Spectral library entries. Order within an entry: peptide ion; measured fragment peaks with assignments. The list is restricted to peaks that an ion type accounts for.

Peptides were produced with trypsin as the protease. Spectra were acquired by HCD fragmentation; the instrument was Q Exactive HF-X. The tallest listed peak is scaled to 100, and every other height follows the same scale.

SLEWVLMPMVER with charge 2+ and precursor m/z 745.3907
m/z 102.057 | int 3 | label imm E
m/z 159.094 | int 25 | label imm W
m/z 173.131 | int 41 | label a2
m/z 175.121 | int 10 | label y1
m/z 185.168 | int 2 | label int(VL-28)
m/z 201.126 | int 44 | label b2
m/z 213.162 | int 2 | label int(VL)
m/z 215.142 | int 3 | label int(LE-28)
m/z 243.138 | int 4 | label int(LE)
m/z 258.164 | int 9 | label int(WV-28)
m/z 286.159 | int 6 | label int(WV)
m/z 288.137 | int 6 | label int(EW-28)
m/z 298.122 | int 6 | label int(EW-18)
m/z 304.167 | int 3 | label y2
m/z 312.161 | int 3 | label b3-18
m/z 316.133 | int 13 | label int(EW)
m/z 330.170 | int 35 | label b3
m/z 397.193 | int 7 | label int(EWV-18)
m/z 399.245 | int 4 | label int(WVL)
m/z 415.203 | int 7 | label int(EWV)
m/z 488.256 | int 6 | label a4
m/z 498.243 | int 6 | label b4-18
m/z 516.252 | int 21 | label b4
m/z 528.291 | int 3 | label int(LEWV)
m/z 572.297 | int 5 | label y9-17^2
m/z 587.329 | int 4 | label a5
m/z 597.310 | int 7 | label b5-18
m/z 614.309 | int 3 | label y5-17
m/z 615.322 | int 13 | label b5
m/z 631.331 | int 71 | label y5
m/z 710.397 | int 2 | label b6-18
m/z 728.412 | int 4 | label b6
m/z 762.373 | int 53 | label y6
m/z 875.458 | int 100 | label y7
m/z 974.528 | int 49 | label y8
m/z 1160.607 | int 26 | label y9
m/z 1271.652 | int 2 | label y10-18
m/z 1289.658 | int 8 | label y10
Assignment confidence: 0.99

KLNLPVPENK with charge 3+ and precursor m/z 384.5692
m/z 129.104 | int 21 | label y1-18
m/z 130.088 | int 4 | label y1-17
m/z 147.115 | int 8 | label y1
m/z 243.149 | int 3 | label y2-18
m/z 244.132 | int 33 | label y4^2
m/z 261.159 | int 44 | label y2
m/z 283.690 | int 5 | label b5^2
m/z 341.149 | int 11 | label int(PEN)
m/z 341.221 | int 4 | label int(LNL)
m/z 356.235 | int 11 | label b3
m/z 372.191 | int 10 | label y3-18
m/z 390.204 | int 7 | label y3
m/z 441.324 | int 11 | label a4
m/z 451.309 | int 5 | label b4-18
m/z 452.292 | int 19 | label b4-17
m/z 469.251 | int 6 | label y4-18
m/z 469.319 | int 98 | label b4
m/z 487.257 | int 100 | label y4
m/z 538.379 | int 9 | label a5
m/z 566.373 | int 24 | label b5
m/z 586.323 | int 3 | label y5
m/z 665.443 | int 4 | label b6
Assignment confidence: 0.99

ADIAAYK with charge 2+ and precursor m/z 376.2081
m/z 115.088 | int 12 | label int(AA-28)
m/z 129.104 | int 32 | label y1-18
m/z 130.088 | int 18 | label y1-17
m/z 136.077 | int 46 | label imm Y
m/z 143.083 | int 10 | label int(AA)
m/z 147.115 | int 40 | label y1
m/z 157.136 | int 6 | label int(IA-28)
m/z 159.079 | int 46 | label a2
m/z 185.131 | int 11 | label int(IA)
m/z 187.074 | int 43 | label b2
m/z 201.126 | int 12 | label int(DI-28)
m/z 229.121 | int 5 | label int(DI)
m/z 256.169 | int 19 | label int(IAA)
m/z 283.175 | int 6 | label y5^2
m/z 292.169 | int 9 | label y2-18
m/z 300.159 | int 19 | label b3
m/z 310.180 | int 55 | label y2
m/z 371.196 | int 14 | label b4
m/z 381.218 | int 45 | label y3
m/z 452.256 | int 100 | label y4
m/z 565.342 | int 70 | label y5
m/z 680.370 | int 40 | label y6
Assignment confidence: 0.99

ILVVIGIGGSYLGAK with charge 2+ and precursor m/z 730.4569
m/z 129.104 | int 17 | label y1-18
m/z 130.088 | int 5 | label y1-17
m/z 136.077 | int 10 | label imm Y
m/z 147.115 | int 10 | label y1
m/z 171.115 | int 4 | label int(IG)
m/z 171.151 | int 12 | label int(VV-28)
m/z 185.167 | int 11 | label int(LV-28)
m/z 199.148 | int 13 | label int(VV)
m/z 199.183 | int 47 | label a2
m/z 213.163 | int 11 | label int(LV)
m/z 227.178 | int 100 | label b2
m/z 270.184 | int 5 | label int(VIG)
m/z 275.175 | int 13 | label y3
m/z 312.231 | int 21 | label int(LVV)
m/z 326.248 | int 76 | label b3
m/z 369.253 | int 5 | label int(VVIG)
m/z 383.268 | int 7 | label int(VIGI)
m/z 388.260 | int 8 | label y4
m/z 425.317 | int 42 | label b4
m/z 538.403 | int 4 | label b5
m/z 551.323 | int 6 | label y5
m/z 595.425 | int 12 | label b6
m/z 638.353 | int 4 | label y6
m/z 695.379 | int 16 | label y7
m/z 752.403 | int 59 | label y8
m/z 865.483 | int 17 | label y9
m/z 922.511 | int 97 | label y10
m/z 1035.596 | int 55 | label y11
m/z 1134.665 | int 31 | label y12
m/z 1233.731 | int 14 | label y13
Assignment confidence: 0.99